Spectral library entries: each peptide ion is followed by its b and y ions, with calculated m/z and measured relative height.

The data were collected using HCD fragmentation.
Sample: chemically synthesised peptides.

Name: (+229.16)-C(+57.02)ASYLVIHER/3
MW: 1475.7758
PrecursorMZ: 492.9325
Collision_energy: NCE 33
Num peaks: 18
175.12 24 y1
221.11 27 y3^2+
277.66 14 y4^2+
304.16 11 y2
327.19 10 y5^2+
383.73 7 y6^2+
390.20 6 b1
441.22 68 y3
461.24 15 b2
548.27 58 b3
554.30 97 y4
653.37 75 y5
711.33 100 b4
766.46 18 y6
824.42 65 b5
923.49 19 b6
929.52 4 y7
1036.57 3 b7

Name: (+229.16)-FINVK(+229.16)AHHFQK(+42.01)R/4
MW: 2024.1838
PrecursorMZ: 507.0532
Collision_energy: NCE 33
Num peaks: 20
175.12 15 y1
345.22 4 y2
377.24 4 b1
379.21 93 y5^2+
423.60 7 b7^3+
447.74 8 y6^2+
469.29 19 b8^3+
473.28 24 y3
490.32 4 b2
518.31 8 b9^3+
530.85 32 b5^2+
561.00 5 b10^3+
566.37 57 b6^2+
604.37 11 b3
617.70 9 b11^3+
620.35 64 y4
634.90 100 b7^2+
703.43 6 b4
757.41 28 y5
894.47 4 y6

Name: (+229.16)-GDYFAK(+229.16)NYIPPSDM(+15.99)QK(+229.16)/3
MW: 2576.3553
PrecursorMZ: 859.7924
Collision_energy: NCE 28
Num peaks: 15
376.28 1 y1
402.22 4 b2
475.74 1 y6^2+
524.27 32 y7^2+
570.83 3 b6^2+
627.85 5 b7^2+
651.37 4 y3
709.38 33 b8^2+
765.92 100 b9^2+
814.45 3 b10^2+
950.48 3 y6
964.00 4 b13^2+
1047.53 23 y7
1417.75 1 b8
1530.84 4 b9

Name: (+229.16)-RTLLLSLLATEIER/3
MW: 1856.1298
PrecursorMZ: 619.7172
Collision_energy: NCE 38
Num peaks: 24
175.12 39 y1
244.16 5 b2^2+
304.16 4 y2
357.25 20 b4^2+
413.79 28 b5^2+
417.25 17 y3
457.31 74 b6^2+
513.85 67 b7^2+
546.29 13 y4
570.39 49 b8^2+
605.91 26 b9^2+
647.34 48 y5
656.43 8 b10^2+
713.49 10 b4
718.37 100 y6
720.95 26 b11^2+
826.57 7 b5
831.46 60 y7
842.02 10 b13^2+
913.60 17 b6
944.54 14 y8
1026.69 16 b7
1031.57 27 y9
1144.66 6 y10